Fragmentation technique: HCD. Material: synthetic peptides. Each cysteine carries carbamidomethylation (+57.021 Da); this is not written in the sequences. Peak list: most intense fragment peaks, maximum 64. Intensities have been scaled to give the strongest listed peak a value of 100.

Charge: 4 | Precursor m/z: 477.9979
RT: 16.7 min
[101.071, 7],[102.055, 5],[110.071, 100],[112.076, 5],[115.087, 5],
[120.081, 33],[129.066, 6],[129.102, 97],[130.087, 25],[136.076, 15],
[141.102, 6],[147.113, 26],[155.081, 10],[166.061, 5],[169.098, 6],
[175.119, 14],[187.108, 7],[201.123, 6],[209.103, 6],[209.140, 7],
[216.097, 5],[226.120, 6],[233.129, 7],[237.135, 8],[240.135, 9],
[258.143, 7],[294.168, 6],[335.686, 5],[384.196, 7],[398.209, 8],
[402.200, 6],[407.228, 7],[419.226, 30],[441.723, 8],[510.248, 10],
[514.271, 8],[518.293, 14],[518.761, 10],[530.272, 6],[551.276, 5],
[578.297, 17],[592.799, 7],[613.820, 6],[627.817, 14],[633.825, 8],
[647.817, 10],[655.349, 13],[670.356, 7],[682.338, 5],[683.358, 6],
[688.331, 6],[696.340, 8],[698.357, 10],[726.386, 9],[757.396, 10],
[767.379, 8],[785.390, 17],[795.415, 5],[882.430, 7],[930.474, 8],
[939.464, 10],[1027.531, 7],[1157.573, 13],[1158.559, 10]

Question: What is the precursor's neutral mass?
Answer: Taking the proton mass 1.00728 off the m/z and then multiplying by 4 gives 1907.962 Da.

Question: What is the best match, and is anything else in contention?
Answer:
* PPTRQSQSPGFAHVSGQK	near certain

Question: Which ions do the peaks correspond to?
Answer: imm. H (110.07) | y1-H2O+ (129.10) | imm. F (120.08) | y4+ (419.23) | y1+ (147.11) | y1-NH3+ (130.09) | y5+ (518.29) | b12++ (627.82) | y6+ (655.35) | b10-NH3++ (510.25) | b10++ (518.76) | int. PTRQSQ (698.36) | int. PG (155.08) | y7+ (726.39) | int. HV (237.14) | b8++ (441.72) | b7++ (398.21) | b13++ (696.34) | y9+ (930.47) | y10++ (514.27) | y2-NH3+ (258.14) | y10+ (1027.53) | b8+ (882.43) | imm. Q (101.07) | int. VS (187.11) | int. HV-CO (209.14) | y4-NH3+ (402.20) | int. VS-H2O (169.10) | int. AH (209.10) | b7+ (795.42) | int. QS (216.10)

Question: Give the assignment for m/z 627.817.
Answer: Ion b12++ is the peak at m/z 627.817: the first 12 residues (PPTRQSQSPGFA), charge 2+.

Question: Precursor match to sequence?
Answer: Calculated m/z 477.9973 implies an error of +1.2 ppm.

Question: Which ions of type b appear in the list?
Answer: b7, b8, b10, b12 and b13.

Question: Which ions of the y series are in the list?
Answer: y1, y4, y5, y6, y7, y9 and y10.